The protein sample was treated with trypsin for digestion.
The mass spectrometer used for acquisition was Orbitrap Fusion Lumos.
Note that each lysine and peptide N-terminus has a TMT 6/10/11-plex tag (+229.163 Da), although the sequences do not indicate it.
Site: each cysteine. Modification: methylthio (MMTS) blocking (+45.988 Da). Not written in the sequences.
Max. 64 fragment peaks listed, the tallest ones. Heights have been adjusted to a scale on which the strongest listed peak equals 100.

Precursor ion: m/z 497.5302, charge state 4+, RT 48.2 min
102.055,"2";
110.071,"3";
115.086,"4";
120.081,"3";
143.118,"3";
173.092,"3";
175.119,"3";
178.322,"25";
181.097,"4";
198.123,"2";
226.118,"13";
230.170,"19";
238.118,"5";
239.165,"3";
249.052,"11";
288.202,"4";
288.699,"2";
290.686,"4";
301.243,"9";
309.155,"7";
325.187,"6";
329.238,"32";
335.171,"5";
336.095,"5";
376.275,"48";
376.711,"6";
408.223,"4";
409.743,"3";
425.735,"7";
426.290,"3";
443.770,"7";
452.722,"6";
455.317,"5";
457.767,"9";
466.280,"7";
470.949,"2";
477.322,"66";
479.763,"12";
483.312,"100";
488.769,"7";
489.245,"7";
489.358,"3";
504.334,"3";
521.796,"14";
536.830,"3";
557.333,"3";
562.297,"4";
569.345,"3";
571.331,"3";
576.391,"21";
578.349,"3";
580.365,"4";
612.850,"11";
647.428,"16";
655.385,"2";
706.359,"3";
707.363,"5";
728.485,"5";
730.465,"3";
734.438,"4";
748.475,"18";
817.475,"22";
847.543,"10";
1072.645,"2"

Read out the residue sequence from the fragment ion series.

For the precursor at m/z 497.5302 in charge state 4+, the neutral mass is 1986.092 Da.

The y-ion series, read from the C-terminus, with a start of 19.018 (water plus a proton):
y1 376.275: +357.257 = K(+229.16)
y2 477.322: +101.047 = T
y3 576.391: +99.069 = V
y4 647.428: +71.037 = A
y5 748.475: +101.047 = T
y6 847.543: +99.068 = V
y8 1072.645: +225.102 = possibly P + Q (order not shown)
From the end of the y ladder to the whole peptide (MH+): 914.45 = a gap (residues unknown)

b series read N-terminus first; origin at a proton (1.007):
b1 329.238: +328.231 = V with the terminal +229.16
b2 426.290: +97.052 = P
b3 483.312: +57.022 = G
b4 580.365: +97.053 = P
b6 734.438: +154.073 = possibly G + P (order not shown)

b 734.438 plus y 1072.645 differs from the neutral mass plus two protons by 181.02 = T(+79.97)

These steps get as far as VPGP{154.073}T[Phospho]{225.102}VTAVTK, leaving the gaps open.

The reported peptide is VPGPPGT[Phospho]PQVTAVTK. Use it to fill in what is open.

154.073 = PG (calculated 154.074)
225.102 = PQ (calculated 225.111)
Its calculated mass is 1986.096 Da, and the precursor gives 1986.092.

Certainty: 99%
Peaks accounted for:
y1 376.275
y2 477.322
y2^2 239.165
y3 576.391
y3^2 288.699
y4 647.428
y5 748.475
y6 847.543
y8 1072.645
y8^2 536.830
b1 329.238
b2 426.290
b3 483.312
b4 580.365
b6 734.438
y5-H2O 730.465
y9-H3PO4^2 578.349
y11-H3PO4^2 655.385
b7-H3PO4 817.475
a1 301.243
a3 455.317
int. TA 173.092
int. PQ-CO 198.123
int. PQ 226.118
int. GPPG 309.155
int. PQV 325.187
int. PGT[Phospho] 336.095
cleaved tag 230.170